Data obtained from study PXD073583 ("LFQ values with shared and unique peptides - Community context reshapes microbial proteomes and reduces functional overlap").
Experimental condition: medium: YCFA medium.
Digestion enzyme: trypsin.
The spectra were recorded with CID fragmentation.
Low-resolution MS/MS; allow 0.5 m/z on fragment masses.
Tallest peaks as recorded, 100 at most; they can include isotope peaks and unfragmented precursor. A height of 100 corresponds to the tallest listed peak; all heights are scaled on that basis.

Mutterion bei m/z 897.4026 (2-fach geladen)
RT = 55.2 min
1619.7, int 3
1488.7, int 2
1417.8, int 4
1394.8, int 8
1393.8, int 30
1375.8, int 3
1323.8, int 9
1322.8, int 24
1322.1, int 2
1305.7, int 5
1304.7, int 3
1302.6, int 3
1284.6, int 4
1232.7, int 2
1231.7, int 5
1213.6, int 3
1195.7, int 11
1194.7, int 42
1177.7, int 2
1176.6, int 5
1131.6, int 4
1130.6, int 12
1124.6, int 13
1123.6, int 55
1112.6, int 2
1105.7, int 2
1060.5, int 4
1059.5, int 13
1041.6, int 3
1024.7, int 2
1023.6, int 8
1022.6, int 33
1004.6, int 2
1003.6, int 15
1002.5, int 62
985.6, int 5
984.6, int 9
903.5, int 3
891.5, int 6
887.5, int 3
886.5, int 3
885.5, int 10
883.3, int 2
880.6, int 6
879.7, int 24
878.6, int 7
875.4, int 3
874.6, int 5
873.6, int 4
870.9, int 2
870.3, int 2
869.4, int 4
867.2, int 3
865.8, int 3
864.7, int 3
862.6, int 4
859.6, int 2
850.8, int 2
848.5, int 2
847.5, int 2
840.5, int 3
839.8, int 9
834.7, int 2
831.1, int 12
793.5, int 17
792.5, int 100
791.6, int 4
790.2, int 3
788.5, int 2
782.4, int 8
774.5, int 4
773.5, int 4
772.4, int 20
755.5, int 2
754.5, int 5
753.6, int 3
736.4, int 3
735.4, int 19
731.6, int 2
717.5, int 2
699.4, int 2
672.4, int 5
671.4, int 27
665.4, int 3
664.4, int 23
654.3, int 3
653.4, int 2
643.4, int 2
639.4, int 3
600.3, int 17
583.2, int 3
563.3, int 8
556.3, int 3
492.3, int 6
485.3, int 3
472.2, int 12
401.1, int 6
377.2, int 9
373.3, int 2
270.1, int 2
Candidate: DPGMAQATMVGATADAMR
Confidence: secure
Molecular formula: C71H120N22O26S3; Monoisotopic mass: 1792.7906 Da; Error: +0.0 ppm; Source protein: Membrane protease subunit, stomatin/prohibitin family, contains C-terminal Zn-ribbon domain (SAMN02745229_00391, A0A1M5ST47); Location: 283-300; Precursor neutral mass: 1792.791 Da; Order not shown by the fragments: G3-M4
Labelled peaks:
a4	373.3
y3	377.2
b4	401.1
b5	472.2
y4	492.3
y5	563.3
b6-NH3	583.2
b6	600.3
b7-NH3	654.3
y6	664.4
y6 M+1	665.4
b7	671.4
b7 M+1	672.4
y7-H2O	717.5
y7	735.4
y7 M+1	736.4
b8	772.4
b8 M+1	773.5
y16 2+	791.6
y8	792.5
y8 M+1	793.5
y17-H2O 2+	831.1
y17 2+	839.8
y9-H2O	873.6
y9-NH3	874.6
b9-H2O	885.5
y9	891.5
b9	903.5
b10-H2O	984.6
b10	1002.5
b10 M+1	1003.6
y10	1022.6
y10 M+1	1023.6
b11-H2O	1041.6
b11	1059.5
b11 M+1	1060.5
b12-H2O	1112.6
y11	1123.6
y11 M+1	1124.6
b12	1130.6
b12 M+1	1131.6
y12-H2O	1176.6
y12	1194.7
y12 M+1	1195.7
b13-H2O	1213.6
b13	1231.7
b13 M+1	1232.7
b14-H2O	1284.6
b14	1302.6
y13-H2O	1304.7
y13-NH3	1305.7
y13	1322.8
y13 M+1	1323.8
y14	1393.8
y14 M+1	1394.8
b15	1417.8
b16	1488.7
b17	1619.7